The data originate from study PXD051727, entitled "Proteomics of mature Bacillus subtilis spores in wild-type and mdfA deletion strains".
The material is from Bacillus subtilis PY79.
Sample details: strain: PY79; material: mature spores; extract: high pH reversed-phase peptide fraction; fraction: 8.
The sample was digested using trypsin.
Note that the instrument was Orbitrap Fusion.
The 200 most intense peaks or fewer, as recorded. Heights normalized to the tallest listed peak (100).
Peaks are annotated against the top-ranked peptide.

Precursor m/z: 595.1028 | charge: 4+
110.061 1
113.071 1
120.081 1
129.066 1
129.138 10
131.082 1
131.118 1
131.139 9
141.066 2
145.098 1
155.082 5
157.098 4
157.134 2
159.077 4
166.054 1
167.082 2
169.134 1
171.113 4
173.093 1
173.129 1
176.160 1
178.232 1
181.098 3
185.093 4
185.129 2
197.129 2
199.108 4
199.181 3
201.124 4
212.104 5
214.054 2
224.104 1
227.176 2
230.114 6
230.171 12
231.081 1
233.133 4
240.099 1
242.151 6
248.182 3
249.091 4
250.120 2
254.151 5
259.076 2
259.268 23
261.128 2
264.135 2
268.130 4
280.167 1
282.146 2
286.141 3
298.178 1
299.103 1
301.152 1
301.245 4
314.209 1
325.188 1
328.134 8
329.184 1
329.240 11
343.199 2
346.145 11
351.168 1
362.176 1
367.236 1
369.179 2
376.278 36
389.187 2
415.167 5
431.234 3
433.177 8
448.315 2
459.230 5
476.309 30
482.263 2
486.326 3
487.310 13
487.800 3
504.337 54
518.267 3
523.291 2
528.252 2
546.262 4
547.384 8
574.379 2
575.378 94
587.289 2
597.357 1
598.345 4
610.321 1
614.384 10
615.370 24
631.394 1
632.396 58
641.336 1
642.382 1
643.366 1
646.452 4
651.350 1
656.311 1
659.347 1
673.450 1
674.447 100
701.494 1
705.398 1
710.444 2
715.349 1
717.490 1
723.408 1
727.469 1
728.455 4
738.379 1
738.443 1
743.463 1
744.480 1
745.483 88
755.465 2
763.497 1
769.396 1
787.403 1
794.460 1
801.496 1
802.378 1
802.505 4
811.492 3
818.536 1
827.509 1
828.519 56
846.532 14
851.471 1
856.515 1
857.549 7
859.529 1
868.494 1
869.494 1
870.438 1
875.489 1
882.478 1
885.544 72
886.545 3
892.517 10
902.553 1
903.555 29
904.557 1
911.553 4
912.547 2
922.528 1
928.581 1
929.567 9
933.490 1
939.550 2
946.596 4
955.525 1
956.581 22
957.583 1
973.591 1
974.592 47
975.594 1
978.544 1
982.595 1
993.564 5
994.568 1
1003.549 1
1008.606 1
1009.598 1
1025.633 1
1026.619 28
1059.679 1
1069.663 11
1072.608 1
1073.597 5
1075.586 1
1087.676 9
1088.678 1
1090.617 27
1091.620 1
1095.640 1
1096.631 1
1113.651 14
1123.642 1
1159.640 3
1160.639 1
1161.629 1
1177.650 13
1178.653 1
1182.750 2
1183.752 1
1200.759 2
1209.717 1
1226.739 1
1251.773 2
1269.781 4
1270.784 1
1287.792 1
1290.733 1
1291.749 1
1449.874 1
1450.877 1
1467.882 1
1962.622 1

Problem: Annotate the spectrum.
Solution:
376.278: y1
504.337: y2
632.396: y3
892.517: y5
993.564: y6
1090.617: y7
1177.650: y8
1290.733: y9
329.240: b1
476.309: b2
575.378: b3
674.447: b4
745.483: b5
846.532: b6
903.555: b7
974.592: b8
1087.676: b9
1200.759: b10
1287.792: b11
486.326: y2-18
487.310: y2-17
614.384: y3-18
615.370: y3-17
728.455: y4-17
875.489: y5-17
929.567: y6-64
1026.619: y7-64
1072.608: y7-18
1073.597: y7-17
1113.651: y8-64
1159.640: y8-18
1226.739: y9-64
727.469: b5-18
828.519: b6-18
885.544: b7-18
956.581: b8-18
1069.663: b9-18
1182.750: b10-18
1269.781: b11-18
1467.882: b13-18
301.245: a1
448.315: a2
547.384: a3
646.452: a4
717.490: a5
818.536: a6
946.596: a8
1059.679: a9
129.066: int. GA
131.082: int. TG-28
141.066: int. TG-18
145.098: int. AT-28
155.082: int. AT-18
157.098: int. SP-28
157.134: int. AL-28
159.077: int. TG
167.082: int. SP-18
171.113: int. VA
173.093: int. AT
173.129: int. LS-28
181.098: int. PT-18
185.093: int. SP
185.129: int. AL
199.108: int. PT
199.181: int. LL-28
201.124: int. LS
212.104: int. ATG-18
227.176: int. LL
230.114: int. ATG
231.081: int. TM(+15.99)-18
233.133: int. M(+15.99)I-28
242.151: int. IQ
249.091: int. TM(+15.99)
261.128: int. M(+15.99)I
268.130: int. SPT-18
280.167: int. LSP-18
286.141: int. SPT
298.178: int. LSP
301.152: int. ATGA
314.209: int. LLS
328.134: int. PTM(+15.99)-18
329.184: int. VATG
343.199: int. TGAL
346.145: int. PTM(+15.99)
362.176: int. TM(+15.99)I
389.187: int. M(+15.99)IQ
433.177: int. SPTM(+15.99)
459.230: int. PTM(+15.99)I
587.289: int. PTM(+15.99)IQ
715.349: int. PTM(+15.99)IQQ
120.081: F immonium
230.171: cleaved tag
129.138: reporter
131.139: reporter
886.545: b7-18 13C
904.557: b7 13C
957.583: b8-18 13C
975.594: b8 13C
994.568: y6 13C
1088.678: b9 13C
1091.620: y7 13C
1160.639: y8-18 13C
1178.653: y8 13C
1183.752: b10-18 13C
1270.784: b11-18 13C

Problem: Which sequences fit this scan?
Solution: (+229.16)-VFVVATGALLSPTM(+15.99)IQQK(+229.16)
Match confidence: 99%
Close rivals: none close

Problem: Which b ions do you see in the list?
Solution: b1, b2, b3, b4, b5, b6, b7, b8, b9, b10 and b11.

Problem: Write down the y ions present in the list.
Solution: y1, y2, y3, y5, y6, y7, y8 and y9.

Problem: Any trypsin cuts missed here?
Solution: No.